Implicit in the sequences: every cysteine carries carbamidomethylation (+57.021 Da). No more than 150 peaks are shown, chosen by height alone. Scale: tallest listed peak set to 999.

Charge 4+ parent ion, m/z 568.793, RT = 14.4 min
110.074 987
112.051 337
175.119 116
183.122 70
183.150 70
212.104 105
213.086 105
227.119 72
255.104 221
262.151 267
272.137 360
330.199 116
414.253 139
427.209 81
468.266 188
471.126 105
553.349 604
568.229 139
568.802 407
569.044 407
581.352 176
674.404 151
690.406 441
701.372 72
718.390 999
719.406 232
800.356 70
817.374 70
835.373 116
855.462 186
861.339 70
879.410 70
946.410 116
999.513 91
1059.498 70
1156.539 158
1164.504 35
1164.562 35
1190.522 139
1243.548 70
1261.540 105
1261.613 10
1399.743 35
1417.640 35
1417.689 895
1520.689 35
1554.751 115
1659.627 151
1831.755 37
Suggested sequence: RDVPIHHPLSELSDREESR
ID confidence: 90%
Other contenders: none
Elemental formula: C95H154N32O33
Monoisotopic mass: 2271.1356 Da
Explained intensity: 60%
Observed mass: 2271.143 Da
Residues whose order the peaks leave open: R1-D2, V3-P4, P8-E17
Annotation:
* 110.074 = immonium H
* 175.119 = y1
* 255.104 = b2-NH3
* 262.151 = y2
* 272.137 = b2
* 468.266 = b4
* 553.349 = a5
* 581.352 = b5
* 690.406 = a6
* 701.372 = b6-NH3
* 718.390 = b6
* 855.462 = b7
* 1190.522 = y10-NH3
* 1417.689 = y12
* 1554.751 = y13

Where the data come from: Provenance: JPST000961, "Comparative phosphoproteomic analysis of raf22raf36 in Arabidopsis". Derived from Arabidopsis thaliana. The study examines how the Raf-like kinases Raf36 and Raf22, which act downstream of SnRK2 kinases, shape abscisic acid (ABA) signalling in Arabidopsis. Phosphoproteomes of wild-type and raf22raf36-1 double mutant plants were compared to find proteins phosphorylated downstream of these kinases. Proteolysis was carried out with trypsin. Acquisition instrument: TripleTOF 5600.